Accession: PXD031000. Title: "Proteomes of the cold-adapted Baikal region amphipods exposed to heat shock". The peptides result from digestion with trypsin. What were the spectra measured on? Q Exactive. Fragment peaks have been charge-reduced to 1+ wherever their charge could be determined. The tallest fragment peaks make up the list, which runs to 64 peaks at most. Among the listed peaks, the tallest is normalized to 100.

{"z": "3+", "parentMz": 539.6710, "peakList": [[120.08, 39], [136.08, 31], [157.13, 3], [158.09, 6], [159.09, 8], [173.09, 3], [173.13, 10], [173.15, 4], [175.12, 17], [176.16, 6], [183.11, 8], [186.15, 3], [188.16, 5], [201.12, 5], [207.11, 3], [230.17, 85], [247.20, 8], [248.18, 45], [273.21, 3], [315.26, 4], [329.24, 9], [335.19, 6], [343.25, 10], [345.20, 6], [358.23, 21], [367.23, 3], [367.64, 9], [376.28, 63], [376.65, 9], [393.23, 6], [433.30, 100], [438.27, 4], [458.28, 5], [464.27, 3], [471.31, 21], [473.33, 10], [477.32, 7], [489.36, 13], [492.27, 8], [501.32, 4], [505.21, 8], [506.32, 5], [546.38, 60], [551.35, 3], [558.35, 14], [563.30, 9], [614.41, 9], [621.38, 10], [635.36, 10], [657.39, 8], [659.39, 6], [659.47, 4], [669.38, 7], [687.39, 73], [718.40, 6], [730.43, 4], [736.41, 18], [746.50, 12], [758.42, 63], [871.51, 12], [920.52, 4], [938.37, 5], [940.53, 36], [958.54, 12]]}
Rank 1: [+229.1629]-QLSEAISIIGK[+229.1629], near certain
Modified residues: a TMT 6/10/11-plex tag on the N-terminus and a TMT 6/10/11-plex tag on K11
Calculated mass: 1615.9915 Da
Precursor error: -0.2 ppm
Share of listed intensity explained: 61%
Neutral mass: 1615.991 Da
Assignments:
m/z 376.28: y_1+
m/z 433.30: y_2+
m/z 546.38: y_3+
m/z 659.47: y_4+
m/z 746.50: y_5+
m/z 358.23: b_1+
m/z 471.31: b_2+
m/z 558.35: b_3+
m/z 687.39: b_4+
m/z 758.42: b_5+
m/z 871.51: b_6+
m/z 958.54: b_7+
m/z 669.38: b_4-H2O+
m/z 940.53: b_7-H2O+
m/z 659.39: a_4+
m/z 730.43: a_5+
m/z 173.13: internal LS-CO
m/z 183.11: internal LS-H2O
m/z 201.12: internal LS
m/z 230.17: cleaved tag